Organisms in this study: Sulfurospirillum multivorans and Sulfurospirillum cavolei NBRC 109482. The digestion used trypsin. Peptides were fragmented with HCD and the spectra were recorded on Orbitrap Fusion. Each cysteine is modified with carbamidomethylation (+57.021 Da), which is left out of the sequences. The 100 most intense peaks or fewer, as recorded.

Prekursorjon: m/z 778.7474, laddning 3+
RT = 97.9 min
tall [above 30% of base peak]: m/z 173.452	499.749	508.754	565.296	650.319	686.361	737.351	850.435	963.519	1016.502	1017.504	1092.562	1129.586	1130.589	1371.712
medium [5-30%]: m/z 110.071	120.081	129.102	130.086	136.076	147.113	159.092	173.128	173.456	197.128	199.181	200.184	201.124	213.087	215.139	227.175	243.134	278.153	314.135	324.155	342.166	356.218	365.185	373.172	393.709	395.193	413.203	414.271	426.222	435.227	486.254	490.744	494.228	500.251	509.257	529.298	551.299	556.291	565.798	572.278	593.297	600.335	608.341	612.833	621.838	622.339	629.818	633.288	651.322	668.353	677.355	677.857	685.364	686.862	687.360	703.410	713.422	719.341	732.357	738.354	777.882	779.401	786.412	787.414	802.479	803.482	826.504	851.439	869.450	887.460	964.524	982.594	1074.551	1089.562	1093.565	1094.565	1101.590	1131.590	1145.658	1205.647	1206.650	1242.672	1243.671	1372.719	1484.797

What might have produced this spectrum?
  ARQESITTELIEIISGVESMK (almost certain, 99%)

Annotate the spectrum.
y7+ = 737.351; b9+ = 1016.502; y8+ = 850.435; y6+ = 650.319; b10+ = 1129.586; y10+ = 1092.562; y9+ = 963.519; b10++ = 565.296; b9-H2O++ = 499.749; b10+ M+1 = 1130.589; b9+ M+1 = 1017.504; b9++ = 508.754; b12+ = 1371.712; b12++ = 686.361; y7+ M+1 = 738.354; y8+ M+1 = 851.439; y10+ M+1 = 1093.565; y3+ = 365.185; int(EL) = 243.134; y1+ = 147.113; y1-H2O+ = 129.102; b6+ = 685.364; int(LI-CO) = 199.181; y4+ = 494.228; y11+ = 1205.647; y6+ M+1 = 651.322; b11++ = 621.838; b10++ M+1 = 565.798; int(IT) = 215.139; y9+ M+1 = 964.524; b12+ M+1 = 1372.719; b11+ = 1242.672; b12++ M+1 = 686.862; b9-H2O++ M+1 = 500.251; int(SI) = 201.124; b7+ = 786.412; int(LI) = 227.175; b8-H2O++ = 435.227; b10-H2O++ = 556.291; y6-NH3+ = 633.288; int(ELI) = 356.218; b9++ M+1 = 509.257; y11+ M+1 = 1206.650; y5+ = 593.297; b11+ M+1 = 1243.671; b11++ M+1 = 622.339; b8-H2O+ = 869.450; b12-H2O++ = 677.355; b8+ = 887.460; y2+ = 278.153; y10-H2O+ = 1074.551; a10+ = 1101.590; b5+ = 572.278; b13+ = 1484.797; int(SI-CO) = 173.128; b7+ M+1 = 787.414; b12++ M+2 = 687.360; y10+ M+2 = 1094.565; b10+ M+2 = 1131.590; y1-NH3+ = 130.086; b12-H2O++ M+1 = 677.857; b7++ = 393.709; int(IT-H2O) = 197.128; int(SGVE) = 373.172; int(LI-CO) M+1 = 200.184; y7-H2O+ = 719.341; b11-H2O++ = 612.833

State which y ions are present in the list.
y1, y2, y3, y4, y5, y6, y7, y8, y9, y10 and y11.

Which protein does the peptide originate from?
ATP synthase gamma chain (atpG, A0A2D3WA70, Sulfurospirillum cavolei), residues 274 to 294; number of other genes with the same peptide: 1.

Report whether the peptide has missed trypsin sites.
After R2; 1 in total.